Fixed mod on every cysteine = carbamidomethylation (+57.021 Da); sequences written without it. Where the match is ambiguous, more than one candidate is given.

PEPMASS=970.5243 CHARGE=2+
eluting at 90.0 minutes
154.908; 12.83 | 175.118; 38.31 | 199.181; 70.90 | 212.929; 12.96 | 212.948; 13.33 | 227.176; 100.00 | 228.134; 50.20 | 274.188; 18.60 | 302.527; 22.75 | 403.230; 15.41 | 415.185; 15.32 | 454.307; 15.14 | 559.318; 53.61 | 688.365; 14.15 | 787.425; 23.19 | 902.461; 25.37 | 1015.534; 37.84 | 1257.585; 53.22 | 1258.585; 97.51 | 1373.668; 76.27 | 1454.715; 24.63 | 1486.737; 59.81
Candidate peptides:
1) ILVQLNDELDVEGVEVR | very high
Mods: none; Molecular formula: C84H142N22O30; Share of listed intensity explained: 72%; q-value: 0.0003; Observed mass: 1939.034 Da; Stretches of unproven order: V3-Q4, N6-E8, G13-V14
Annotation:
* 175.118 = y1
* 199.181 = a2
* 227.176 = b2
* 228.134 = int(VQ)
* 274.188 = y2
* 403.230 = y3
* 415.185 = int(EGVE)
* 454.307 = b4
* 559.318 = y5
* 688.365 = y6
* 787.425 = y7
* 902.461 = y8
* 1015.534 = y9
* 1373.668 = y12
* 1486.737 = y13

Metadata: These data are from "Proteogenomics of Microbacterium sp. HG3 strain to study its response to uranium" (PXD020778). The specimen is from Microbacterium sp. Sample conditions: strain: HG3. Digest: trypsin. The instrument in this experiment was Q Exactive HF.